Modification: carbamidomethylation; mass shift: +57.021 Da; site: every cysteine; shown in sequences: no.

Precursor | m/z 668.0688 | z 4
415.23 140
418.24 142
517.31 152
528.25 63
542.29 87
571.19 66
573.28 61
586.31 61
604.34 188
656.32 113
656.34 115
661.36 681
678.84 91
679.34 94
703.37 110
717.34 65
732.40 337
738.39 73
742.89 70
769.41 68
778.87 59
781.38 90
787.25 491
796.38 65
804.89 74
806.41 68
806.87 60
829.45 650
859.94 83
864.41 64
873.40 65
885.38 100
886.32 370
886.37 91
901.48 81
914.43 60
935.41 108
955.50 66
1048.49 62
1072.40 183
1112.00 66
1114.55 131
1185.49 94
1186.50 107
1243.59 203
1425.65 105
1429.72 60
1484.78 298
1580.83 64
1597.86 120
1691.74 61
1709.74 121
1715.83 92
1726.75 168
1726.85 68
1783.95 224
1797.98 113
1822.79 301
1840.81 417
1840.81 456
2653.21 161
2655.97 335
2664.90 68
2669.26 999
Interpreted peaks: 418.24 (y3) | 517.31 (y4) | 604.34 (y5) | 661.36 (y6) | 732.40 (y7) | 829.45 (y8) | 415.23 (y8++) | 1114.55 (y11) | 1243.59 (y12) | 678.84 (y13++) | 1484.78 (y14) | 742.89 (y14++) | 1597.86 (y15) | 1783.95 (y16) | 571.19 (b6) | 787.25 (b8) | 886.32 (b9) | 1072.40 (b10) | 1185.49 (b11) | 806.87 (b15++) | 1726.75 (b16) | 1840.81 (b17) | 1580.83 (y15-NH3) | 1709.74 (b16-NH3) | 1822.79 (b17-H2O) | 2669.26 (parent) | 679.34 (y13++ isotope) | 1186.50 (b11 isotope)
Proposed peptide: M(+15.99)GPDN(-17.03)GSEVWLKLEGNNPAGSVKDR 0.65
Precursor neutral mass: 2668.246 Da

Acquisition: The study covers Saccharomyces cerevisiae and Escherichia coli str. K-12 substr. W3110. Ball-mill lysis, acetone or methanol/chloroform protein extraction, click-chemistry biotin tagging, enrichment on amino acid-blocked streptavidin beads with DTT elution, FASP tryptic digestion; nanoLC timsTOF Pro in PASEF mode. Recorded for this sample: extract: newly synthesised protein eluate (amino acid-blocked streptavidin beads). Cleaved with trypsin. Data were collected on Bruker Daltonics timsTOF series.